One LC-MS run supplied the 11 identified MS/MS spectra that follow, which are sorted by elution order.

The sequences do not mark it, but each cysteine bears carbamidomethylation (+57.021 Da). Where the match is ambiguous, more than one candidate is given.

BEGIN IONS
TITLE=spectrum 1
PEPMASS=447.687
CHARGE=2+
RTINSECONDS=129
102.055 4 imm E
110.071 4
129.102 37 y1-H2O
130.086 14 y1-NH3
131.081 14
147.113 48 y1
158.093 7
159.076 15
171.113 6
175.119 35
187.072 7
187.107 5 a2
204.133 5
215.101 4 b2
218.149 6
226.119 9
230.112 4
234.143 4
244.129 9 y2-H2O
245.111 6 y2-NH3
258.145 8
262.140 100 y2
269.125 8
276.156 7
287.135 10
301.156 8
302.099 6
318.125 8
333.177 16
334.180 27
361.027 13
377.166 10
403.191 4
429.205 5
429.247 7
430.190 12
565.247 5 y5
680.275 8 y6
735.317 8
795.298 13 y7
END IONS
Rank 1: VDDSSEDK (prob. 99%)
Formula: C34H55N9O19
Share of listed intensity explained: 48%
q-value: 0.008

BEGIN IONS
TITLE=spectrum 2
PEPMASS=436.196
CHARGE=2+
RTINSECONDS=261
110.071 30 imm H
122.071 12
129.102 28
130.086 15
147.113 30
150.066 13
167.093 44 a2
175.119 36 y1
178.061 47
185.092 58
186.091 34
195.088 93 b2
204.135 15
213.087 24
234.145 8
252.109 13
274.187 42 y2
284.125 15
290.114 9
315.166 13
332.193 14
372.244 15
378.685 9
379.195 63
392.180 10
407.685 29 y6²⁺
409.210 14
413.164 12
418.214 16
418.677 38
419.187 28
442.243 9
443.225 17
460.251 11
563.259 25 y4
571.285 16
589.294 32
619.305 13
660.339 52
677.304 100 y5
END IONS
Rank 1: GHNCEVR (prob. 99%)
Formula: C33H54N14O12S
Share of listed intensity explained: 36%
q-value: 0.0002
Probably co-isolated: DPAEQQGK [z=2] - y1 147.113, y2 204.135, b2 213.087, b3 284.125, y3 332.193, b4 413.164, y4 460.251, y5 589.294

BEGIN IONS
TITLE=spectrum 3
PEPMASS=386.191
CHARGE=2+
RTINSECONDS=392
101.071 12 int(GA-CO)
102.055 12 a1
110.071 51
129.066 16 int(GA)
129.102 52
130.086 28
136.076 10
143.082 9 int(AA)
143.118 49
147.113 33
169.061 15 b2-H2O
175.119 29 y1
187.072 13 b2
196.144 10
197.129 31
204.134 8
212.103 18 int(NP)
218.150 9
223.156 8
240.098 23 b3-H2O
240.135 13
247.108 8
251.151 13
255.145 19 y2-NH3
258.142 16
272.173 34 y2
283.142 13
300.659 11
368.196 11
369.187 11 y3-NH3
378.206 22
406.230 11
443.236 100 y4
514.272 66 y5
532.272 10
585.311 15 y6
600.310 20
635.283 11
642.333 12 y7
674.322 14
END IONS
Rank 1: EGAAGNPR (prob. 99%)
Formula: C30H50N12O12
Share of listed intensity explained: 47%
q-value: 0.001
Protein: Adaptin ear-binding coat-associated protein 2 (NECAP2, Q9NVZ3)
Protein positions: 169-176
Taxon: Homo sapiens

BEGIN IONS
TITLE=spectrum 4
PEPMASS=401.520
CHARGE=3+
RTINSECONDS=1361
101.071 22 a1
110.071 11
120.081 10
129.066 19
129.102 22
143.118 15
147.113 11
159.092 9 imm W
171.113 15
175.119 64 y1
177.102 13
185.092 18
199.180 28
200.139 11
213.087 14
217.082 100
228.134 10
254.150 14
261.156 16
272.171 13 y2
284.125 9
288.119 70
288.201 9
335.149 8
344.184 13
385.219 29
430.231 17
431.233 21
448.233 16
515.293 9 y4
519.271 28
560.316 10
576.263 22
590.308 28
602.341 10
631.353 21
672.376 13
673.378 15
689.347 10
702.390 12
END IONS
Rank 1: QEDEWDKPR (prob. 90%)
Formula: C51H75N15O19
Share of listed intensity explained: 15%
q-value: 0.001

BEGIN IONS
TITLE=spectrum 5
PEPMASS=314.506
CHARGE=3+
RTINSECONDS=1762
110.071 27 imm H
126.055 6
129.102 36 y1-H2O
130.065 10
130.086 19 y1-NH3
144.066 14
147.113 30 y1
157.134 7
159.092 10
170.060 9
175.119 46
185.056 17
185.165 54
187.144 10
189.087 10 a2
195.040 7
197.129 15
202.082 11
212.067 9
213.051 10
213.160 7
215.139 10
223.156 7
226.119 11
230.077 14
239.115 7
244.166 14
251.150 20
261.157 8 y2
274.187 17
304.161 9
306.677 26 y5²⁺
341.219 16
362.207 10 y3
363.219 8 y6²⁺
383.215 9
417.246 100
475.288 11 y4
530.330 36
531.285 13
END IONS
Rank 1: DTLHLTNK (prob. 99%)
Formula: C40H68N12O14
Share of listed intensity explained: 26%
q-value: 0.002
Protein: Beta-1,3-galactosyl-O-glycosyl-glycoprotein beta-1,6-N-acetylglucosaminyltransferase 3 (GCNT3, O95395)
Protein positions: 274-281
Taxon: Homo sapiens

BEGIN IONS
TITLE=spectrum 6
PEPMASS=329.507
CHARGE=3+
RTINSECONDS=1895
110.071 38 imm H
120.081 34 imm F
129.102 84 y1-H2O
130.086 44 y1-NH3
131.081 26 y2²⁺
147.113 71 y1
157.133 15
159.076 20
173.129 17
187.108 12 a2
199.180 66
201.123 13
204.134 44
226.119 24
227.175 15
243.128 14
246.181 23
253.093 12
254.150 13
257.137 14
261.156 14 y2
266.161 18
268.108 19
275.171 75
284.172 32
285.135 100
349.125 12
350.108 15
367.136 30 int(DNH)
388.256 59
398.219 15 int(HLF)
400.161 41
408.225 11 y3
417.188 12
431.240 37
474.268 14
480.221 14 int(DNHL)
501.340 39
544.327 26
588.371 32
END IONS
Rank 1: VDNHLFNK (prob. 90%)
Formula: C44H67N13O13
Share of listed intensity explained: 32%
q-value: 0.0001

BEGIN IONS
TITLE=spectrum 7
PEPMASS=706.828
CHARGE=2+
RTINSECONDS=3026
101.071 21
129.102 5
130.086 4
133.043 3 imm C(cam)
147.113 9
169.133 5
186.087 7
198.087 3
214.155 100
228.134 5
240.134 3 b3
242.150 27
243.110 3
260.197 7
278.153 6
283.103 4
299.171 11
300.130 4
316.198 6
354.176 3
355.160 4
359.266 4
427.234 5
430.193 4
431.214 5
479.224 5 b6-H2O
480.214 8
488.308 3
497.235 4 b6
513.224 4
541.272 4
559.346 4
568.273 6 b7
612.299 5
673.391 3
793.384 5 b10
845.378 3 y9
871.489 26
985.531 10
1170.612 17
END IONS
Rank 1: APAADAAPAGPSSCLG (prob. 90%)
Formula: C58H93N17O22S
Share of listed intensity explained: 8%
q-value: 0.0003
Protein: Rab effector Noc2 (RPH3AL, Q9UNE2)
Protein positions: 300-315
Taxon: Homo sapiens

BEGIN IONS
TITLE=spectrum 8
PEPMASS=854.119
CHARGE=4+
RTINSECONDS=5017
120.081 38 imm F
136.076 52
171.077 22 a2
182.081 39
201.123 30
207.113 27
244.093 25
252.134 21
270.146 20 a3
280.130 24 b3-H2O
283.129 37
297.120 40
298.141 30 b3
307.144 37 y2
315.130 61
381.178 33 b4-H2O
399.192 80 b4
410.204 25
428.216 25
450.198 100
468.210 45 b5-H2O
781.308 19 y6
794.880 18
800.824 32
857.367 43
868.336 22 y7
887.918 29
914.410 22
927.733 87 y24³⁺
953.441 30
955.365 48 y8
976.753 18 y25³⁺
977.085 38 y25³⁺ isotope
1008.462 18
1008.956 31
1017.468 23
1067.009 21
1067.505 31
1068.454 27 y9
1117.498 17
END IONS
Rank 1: [-17.0265]-QSVTSFPDADAFHHQVHDDDLLSSSEEECK (prob. 90%)
Formula: C144H209N39O56S
Share of listed intensity explained: 42%
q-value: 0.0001
Protein: Emerin (EMD, P50402)
Protein positions: 119-148
Taxon: Homo sapiens

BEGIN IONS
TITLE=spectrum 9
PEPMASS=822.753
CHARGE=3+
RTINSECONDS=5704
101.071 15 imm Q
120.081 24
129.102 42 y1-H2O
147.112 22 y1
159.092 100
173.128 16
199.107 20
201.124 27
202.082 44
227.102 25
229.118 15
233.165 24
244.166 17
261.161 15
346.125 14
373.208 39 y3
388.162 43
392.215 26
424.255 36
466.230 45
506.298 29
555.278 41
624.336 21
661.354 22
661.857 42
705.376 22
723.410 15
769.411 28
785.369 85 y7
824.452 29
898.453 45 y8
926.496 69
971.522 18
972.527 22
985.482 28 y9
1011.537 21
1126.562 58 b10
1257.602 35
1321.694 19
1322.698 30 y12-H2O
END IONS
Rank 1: MKEEQVQGPVELLSIPEDAPEK (prob. 90%)
Formula: C107H176N26O38S
Share of listed intensity explained: 28%
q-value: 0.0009

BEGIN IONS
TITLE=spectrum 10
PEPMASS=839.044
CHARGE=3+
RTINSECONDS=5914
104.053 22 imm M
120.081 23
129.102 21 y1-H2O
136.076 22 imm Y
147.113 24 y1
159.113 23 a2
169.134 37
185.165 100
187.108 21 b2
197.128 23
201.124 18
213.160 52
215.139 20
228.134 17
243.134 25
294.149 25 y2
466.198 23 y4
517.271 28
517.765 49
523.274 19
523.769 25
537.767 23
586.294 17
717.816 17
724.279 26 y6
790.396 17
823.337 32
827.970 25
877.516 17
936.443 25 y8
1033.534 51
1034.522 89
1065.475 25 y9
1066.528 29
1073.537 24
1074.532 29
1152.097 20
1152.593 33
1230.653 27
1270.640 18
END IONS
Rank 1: SVDPTQTEYQGMIEIVEEGDM[+15.9949]K (prob. 90%)
Formula: C105H167N25O42S2
Share of listed intensity explained: 22%
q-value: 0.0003
Protein: Cold shock domain-containing protein E1 (CSDE1, O75534)
Protein positions: 607-628
Taxon: Homo sapiens

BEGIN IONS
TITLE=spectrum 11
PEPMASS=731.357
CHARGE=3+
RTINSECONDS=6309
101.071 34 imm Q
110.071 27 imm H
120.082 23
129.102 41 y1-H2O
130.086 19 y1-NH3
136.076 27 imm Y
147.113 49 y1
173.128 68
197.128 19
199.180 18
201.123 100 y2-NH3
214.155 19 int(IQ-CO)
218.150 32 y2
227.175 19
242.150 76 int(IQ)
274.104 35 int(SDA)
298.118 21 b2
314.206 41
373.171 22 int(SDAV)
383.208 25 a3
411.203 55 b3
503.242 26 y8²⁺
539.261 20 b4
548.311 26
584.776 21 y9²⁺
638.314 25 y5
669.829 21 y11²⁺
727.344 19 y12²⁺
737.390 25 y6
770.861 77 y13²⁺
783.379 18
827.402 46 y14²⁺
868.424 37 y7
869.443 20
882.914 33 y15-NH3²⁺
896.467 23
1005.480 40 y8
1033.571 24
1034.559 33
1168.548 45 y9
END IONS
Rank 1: [-17.0265]-QWIQISDAVYHMVYEQAK (prob. 99%)
Formula: C101H146N24O29S
Share of listed intensity explained: 75%
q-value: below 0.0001
Protein: Protein Niban 2 (NIBAN2, Q96TA1)
Protein positions: 267-284
Taxon: Homo sapiens

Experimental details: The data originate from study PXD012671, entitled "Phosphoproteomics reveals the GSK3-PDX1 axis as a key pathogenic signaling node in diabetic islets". The study's record names Homo sapiens and Mus musculus. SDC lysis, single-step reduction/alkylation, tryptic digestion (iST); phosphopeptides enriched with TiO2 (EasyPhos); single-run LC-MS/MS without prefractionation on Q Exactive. Recorded for this sample: material: pancreatic islets. The proteins underwent trypsin digestion. MS/MS on Q Exactive, fragmentation by HCD.